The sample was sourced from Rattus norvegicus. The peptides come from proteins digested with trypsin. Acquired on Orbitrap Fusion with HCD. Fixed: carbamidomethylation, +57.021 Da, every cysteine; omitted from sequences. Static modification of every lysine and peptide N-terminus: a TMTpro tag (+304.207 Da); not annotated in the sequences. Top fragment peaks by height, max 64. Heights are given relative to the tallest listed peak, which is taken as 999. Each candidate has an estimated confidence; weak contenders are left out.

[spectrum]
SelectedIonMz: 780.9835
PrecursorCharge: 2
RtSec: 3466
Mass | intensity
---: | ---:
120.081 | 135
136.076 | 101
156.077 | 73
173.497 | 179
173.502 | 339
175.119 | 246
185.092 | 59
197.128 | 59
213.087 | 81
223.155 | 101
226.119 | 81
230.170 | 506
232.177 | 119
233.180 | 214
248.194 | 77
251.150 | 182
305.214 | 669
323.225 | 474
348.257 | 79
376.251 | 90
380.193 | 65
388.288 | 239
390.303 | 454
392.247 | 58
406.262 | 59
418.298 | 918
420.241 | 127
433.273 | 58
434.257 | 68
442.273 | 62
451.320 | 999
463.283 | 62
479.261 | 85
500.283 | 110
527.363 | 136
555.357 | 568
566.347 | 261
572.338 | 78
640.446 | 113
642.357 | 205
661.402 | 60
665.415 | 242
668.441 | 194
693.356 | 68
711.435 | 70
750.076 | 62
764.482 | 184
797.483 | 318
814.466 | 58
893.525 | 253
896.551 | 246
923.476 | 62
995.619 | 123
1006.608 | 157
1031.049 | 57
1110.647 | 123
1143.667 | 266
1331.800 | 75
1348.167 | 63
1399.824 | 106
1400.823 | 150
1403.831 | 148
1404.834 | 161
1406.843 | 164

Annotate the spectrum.
451.320 y1 +K
566.347 y2 +D
665.415 y3 +V
764.482 y4 +V
893.525 y5 +E
1006.608 y6 +L
1143.667 y7 +H
572.338 y7²⁺
418.298 b1 +I
555.357 b2 +H
668.441 b3 +L
797.483 b4 +E
896.551 b5 +V
995.619 b6 +V
1110.647 b7 +D
390.303 a1
527.363 a2
640.446 a3
223.155 internal HL-CO
251.150 internal HL
380.193 internal HLE
479.261 internal HLEV
305.214 tag ion

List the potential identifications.
IHLEVVDK (confidence 99%)

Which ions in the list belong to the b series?
b1, b2, b3, b4, b5, b6 and b7.